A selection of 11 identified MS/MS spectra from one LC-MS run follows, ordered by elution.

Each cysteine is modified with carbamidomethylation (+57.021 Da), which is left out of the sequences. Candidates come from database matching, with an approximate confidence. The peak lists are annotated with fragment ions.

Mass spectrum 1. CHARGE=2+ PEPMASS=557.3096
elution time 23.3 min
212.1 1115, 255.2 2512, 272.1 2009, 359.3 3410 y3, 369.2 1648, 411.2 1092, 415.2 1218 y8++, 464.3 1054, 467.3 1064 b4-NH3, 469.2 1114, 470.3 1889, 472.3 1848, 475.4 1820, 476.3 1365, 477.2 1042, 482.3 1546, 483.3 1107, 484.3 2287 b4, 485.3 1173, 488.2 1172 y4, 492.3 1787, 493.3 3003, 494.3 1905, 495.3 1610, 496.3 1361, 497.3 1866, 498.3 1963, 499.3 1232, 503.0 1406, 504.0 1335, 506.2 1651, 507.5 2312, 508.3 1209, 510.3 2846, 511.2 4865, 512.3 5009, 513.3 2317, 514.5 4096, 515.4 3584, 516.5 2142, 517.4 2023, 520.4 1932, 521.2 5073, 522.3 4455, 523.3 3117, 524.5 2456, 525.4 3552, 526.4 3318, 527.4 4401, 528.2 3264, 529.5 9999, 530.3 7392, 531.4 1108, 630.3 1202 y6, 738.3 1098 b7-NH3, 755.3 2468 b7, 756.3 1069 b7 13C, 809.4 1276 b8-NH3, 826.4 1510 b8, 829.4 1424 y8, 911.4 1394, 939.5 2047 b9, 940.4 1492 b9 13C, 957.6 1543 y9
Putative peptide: RQQAAAEALR (fairly confident)
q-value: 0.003; Residues whose order the peaks leave open: Q3-A4

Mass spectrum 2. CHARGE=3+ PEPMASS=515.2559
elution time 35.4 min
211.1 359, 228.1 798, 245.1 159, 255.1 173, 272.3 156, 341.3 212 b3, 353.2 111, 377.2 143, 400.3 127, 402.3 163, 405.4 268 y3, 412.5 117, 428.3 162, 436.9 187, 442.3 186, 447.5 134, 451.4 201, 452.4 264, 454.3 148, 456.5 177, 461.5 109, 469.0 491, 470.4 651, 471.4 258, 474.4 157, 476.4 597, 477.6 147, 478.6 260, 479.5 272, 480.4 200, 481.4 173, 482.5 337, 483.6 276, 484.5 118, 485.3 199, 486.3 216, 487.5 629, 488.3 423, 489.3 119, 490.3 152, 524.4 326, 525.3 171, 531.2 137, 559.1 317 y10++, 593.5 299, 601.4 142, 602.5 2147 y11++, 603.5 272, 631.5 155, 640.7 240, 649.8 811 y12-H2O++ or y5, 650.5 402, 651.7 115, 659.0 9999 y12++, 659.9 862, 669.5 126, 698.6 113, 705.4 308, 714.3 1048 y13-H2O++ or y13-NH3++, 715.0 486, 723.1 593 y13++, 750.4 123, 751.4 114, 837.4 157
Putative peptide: VQLSAAHSTEDVMR (confident)
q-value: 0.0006; Residues whose order the peaks leave open: A5-D11, V12-R14

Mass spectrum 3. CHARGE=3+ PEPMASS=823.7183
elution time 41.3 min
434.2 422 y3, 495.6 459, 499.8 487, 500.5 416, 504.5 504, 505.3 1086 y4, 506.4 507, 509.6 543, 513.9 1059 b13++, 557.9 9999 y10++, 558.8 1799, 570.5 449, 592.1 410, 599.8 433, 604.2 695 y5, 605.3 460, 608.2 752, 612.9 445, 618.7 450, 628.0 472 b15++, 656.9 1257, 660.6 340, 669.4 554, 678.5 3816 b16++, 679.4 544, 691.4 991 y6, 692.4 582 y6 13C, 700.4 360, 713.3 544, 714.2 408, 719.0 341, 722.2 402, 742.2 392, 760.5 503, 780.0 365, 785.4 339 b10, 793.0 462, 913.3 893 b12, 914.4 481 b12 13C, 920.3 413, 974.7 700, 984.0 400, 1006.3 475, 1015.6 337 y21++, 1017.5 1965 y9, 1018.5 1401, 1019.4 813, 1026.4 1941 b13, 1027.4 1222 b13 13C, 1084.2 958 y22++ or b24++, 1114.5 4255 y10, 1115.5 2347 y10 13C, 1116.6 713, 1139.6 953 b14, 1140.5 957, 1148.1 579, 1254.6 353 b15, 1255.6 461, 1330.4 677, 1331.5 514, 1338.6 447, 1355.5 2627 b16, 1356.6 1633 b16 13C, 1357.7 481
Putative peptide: SSAGHGGSGSAGILDTPPNDSVAMQR (confident)
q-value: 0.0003; Residues whose order the peaks leave open: S1-H5, G6-S10, A11-G12, P18-D20, M24-R26

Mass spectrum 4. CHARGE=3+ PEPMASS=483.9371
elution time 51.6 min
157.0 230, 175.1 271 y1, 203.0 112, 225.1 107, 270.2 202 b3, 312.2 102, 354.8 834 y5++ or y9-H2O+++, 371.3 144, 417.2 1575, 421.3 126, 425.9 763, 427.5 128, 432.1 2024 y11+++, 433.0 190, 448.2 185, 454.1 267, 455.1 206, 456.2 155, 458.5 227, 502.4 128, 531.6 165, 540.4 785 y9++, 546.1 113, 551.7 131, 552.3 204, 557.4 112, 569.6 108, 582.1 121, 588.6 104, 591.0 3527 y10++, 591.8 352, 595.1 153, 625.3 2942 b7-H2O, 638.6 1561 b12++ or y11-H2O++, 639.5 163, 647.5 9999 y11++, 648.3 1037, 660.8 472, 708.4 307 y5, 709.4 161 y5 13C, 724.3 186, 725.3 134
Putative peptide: GVLTNTGVPWLHR (confident)
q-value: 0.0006; Residues whose order the peaks leave open: G1-V2, N5-V8, P9-H12

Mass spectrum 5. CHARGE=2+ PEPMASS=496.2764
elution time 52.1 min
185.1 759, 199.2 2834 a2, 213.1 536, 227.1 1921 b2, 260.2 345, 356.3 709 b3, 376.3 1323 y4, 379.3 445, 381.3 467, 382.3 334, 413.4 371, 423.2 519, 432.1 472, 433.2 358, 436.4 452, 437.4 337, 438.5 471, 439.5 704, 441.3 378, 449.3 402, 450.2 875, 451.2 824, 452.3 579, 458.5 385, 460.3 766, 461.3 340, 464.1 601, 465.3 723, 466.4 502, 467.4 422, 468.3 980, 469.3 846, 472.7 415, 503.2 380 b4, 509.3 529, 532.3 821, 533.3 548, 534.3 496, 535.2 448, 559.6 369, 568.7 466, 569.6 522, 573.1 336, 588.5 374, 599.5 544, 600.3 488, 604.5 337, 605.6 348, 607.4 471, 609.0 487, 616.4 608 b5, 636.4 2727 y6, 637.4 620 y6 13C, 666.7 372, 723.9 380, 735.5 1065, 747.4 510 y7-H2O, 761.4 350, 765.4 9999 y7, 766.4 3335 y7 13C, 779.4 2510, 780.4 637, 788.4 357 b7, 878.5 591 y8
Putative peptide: LIEFLGDGK (confident)
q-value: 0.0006; Residues whose order the peaks leave open: G6-D7, G8-K9

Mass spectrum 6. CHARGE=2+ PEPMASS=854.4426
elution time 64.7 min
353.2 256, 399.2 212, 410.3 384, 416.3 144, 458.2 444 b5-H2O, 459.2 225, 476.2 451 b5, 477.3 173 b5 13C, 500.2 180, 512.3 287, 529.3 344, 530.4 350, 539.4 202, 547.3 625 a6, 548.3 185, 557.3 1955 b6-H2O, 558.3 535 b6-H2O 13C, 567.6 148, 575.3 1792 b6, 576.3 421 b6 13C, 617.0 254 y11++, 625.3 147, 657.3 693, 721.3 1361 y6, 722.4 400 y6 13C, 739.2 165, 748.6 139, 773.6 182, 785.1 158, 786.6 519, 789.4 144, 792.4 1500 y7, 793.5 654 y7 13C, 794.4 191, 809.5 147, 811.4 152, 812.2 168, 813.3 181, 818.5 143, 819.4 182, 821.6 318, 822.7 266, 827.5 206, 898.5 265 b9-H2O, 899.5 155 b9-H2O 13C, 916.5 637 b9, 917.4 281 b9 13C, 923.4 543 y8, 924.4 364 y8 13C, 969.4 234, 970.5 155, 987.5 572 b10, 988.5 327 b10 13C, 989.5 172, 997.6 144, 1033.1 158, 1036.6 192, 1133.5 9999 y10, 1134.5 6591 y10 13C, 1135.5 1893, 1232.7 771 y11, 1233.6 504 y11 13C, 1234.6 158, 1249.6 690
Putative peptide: AFGSLVPLMAPYDAQK (fairly confident)
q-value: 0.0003; Residues whose order the peaks leave open: A1-L5, P7-L8, P11-K16

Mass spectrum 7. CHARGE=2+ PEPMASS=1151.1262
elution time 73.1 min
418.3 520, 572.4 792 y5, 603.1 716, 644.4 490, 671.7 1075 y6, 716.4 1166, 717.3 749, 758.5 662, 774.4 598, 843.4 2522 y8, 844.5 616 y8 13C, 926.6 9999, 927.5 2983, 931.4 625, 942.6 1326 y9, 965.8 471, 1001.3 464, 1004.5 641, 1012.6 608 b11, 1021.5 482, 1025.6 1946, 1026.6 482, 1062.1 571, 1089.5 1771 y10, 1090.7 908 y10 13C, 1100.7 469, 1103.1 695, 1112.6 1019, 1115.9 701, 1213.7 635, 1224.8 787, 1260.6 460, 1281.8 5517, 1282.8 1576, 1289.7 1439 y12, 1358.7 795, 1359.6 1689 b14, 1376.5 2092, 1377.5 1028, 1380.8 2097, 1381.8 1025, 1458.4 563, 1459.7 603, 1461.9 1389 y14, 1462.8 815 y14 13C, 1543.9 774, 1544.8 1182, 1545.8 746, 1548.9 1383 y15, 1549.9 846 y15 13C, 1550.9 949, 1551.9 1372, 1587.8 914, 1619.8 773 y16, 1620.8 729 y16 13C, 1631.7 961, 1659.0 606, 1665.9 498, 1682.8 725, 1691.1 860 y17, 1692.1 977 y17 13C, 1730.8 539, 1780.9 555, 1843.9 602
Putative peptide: VPITSIAASGDSIFVGDVLGNIR (fairly confident)
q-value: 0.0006; Residues whose order the peaks leave open: V1-I6, G10-D11, S12-I13, G16-D17, L19-R23

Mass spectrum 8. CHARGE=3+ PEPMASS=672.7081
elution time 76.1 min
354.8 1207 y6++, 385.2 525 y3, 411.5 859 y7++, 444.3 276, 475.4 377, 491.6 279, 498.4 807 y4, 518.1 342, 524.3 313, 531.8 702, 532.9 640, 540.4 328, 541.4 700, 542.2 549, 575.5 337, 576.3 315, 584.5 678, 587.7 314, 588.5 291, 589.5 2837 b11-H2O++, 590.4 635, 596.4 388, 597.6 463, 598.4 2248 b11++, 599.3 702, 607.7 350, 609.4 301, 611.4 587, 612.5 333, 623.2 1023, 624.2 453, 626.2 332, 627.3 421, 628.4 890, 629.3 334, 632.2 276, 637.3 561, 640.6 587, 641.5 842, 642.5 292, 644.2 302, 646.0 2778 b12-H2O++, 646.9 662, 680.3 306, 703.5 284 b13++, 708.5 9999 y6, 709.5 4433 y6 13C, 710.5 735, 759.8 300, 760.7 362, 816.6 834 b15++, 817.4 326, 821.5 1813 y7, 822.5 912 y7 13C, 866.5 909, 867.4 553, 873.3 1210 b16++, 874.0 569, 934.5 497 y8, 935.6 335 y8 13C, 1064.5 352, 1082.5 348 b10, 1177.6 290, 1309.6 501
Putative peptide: DPHASMVGWTILPIILPR (fairly confident)
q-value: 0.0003; Residues whose order the peaks leave open: D1-T10, P17-R18

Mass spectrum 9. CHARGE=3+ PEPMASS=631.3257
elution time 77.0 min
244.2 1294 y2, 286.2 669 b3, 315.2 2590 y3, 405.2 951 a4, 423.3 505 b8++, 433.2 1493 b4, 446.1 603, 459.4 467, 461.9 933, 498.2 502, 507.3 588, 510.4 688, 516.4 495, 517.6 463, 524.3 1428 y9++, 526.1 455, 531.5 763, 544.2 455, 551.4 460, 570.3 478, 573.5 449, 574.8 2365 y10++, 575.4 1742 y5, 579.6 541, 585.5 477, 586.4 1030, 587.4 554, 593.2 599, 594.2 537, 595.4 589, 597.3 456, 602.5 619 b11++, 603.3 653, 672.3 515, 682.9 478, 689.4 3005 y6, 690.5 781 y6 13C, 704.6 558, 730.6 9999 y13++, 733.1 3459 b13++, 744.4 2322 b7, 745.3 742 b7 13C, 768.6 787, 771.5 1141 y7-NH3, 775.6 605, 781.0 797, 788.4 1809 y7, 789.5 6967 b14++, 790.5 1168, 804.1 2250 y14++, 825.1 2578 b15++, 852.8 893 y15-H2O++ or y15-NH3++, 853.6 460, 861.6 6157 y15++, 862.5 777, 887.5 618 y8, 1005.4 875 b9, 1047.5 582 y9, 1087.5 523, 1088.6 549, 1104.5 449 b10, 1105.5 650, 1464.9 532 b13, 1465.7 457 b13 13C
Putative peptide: GIDFPDVTCVVNFIAPK (confident)
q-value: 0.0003; Residues whose order the peaks leave open: G1-I2, P5-V7, P16-K17

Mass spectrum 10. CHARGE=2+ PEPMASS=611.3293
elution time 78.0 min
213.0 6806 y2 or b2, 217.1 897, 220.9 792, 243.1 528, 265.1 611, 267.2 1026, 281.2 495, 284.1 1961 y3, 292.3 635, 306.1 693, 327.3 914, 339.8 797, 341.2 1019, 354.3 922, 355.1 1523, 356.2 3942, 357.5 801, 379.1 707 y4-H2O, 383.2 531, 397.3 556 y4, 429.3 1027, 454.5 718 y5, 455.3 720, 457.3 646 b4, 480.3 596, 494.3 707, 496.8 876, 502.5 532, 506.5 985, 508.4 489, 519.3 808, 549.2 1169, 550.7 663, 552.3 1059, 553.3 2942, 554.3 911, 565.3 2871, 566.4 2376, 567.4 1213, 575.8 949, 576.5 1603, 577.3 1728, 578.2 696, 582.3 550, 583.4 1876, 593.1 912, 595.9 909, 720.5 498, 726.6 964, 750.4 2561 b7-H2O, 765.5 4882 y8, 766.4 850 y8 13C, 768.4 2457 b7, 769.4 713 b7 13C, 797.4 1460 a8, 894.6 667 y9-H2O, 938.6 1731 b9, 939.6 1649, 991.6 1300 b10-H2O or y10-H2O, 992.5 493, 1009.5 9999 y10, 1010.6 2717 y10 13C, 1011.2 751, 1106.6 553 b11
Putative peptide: (-17.03)-QTPFPTLGIAPP (confident)
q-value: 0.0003; Residues whose order the peaks leave open: Q1-T2, P3-F4, P5-L7, A10-P11

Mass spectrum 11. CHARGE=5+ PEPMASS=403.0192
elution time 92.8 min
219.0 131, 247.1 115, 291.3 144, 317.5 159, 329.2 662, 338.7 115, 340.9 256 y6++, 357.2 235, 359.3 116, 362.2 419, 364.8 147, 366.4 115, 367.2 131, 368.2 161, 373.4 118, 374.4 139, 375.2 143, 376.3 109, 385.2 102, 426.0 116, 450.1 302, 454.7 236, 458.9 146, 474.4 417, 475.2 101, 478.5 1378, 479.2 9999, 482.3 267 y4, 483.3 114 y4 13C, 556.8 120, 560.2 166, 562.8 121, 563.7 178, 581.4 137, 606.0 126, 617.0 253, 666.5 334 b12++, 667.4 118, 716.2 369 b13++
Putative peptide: VPEGQKPHCQGIVVVHAR (fairly confident)
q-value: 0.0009; Residues whose order the peaks leave open: V1-I12, V15-R18

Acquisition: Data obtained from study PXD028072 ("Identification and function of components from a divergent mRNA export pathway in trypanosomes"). organism=Trypanosoma cruzi Dm28c. Recorded for this sample: strain: Dm28c; treatment: pull-down bait TcSub2. The digest was prepared with trypsin. For these measurements the instrument was LTQ Orbitrap XL ETD. Fragment m/z values are accurate only to about 0.5.